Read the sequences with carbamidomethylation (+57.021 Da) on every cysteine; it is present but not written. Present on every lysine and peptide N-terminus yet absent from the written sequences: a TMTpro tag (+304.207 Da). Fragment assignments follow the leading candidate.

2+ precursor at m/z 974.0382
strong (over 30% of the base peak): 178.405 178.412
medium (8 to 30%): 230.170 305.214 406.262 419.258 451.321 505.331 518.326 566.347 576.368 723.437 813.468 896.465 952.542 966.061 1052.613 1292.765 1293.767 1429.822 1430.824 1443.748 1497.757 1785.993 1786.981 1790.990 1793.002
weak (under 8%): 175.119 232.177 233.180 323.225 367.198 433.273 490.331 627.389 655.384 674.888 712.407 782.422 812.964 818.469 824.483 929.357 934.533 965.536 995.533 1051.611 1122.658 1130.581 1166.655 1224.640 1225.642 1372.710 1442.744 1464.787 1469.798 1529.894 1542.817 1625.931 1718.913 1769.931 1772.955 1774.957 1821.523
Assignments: 451.32: y1+, 566.35: y2+, 782.42: y4+, 896.47: y5+, 995.53: y6+, 1224.64: y8+, 1442.74: y10+, 406.26: b1+, 505.33: b2+, 576.37: b3+, 723.44: b4+, 824.48: b5+, 952.54: b6+, 1051.61: b7+, 934.53: b6-H2O+, 305.21: tag ion, 1052.61: b7+ isotope, 1225.64: y8+ isotope
Best match: TVAFTQVNSEDK (very high)
Modified residues: only the fixed ones | Elemental formula: C73[13C]14H141N17[15N]4O28 | Intensity explained: 25% | Bond coverage: 10 of 11 | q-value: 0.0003 | Source protein: Large ribosomal subunit protein eL8 (RPL7A, P62424) | Protein's organism: Homo sapiens | Neutral mass: 1946.062 Da | Cleavage: one end was not made by the enzyme

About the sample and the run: Sampled organism(s): Homo sapiens. Sample conditions: strain: HCT116; material: cell lysate; extract: soluble fraction after 48-58 °C heat gradient; multiplexed treatments: water control, O-acetyl-ADP-ribose, ADP-ribose, nicotinamide, NAD, AMP (1 mM each). Digestion protease: trypsin. Mass spectrometer Orbitrap Fusion Lumos, fragmentation HCD.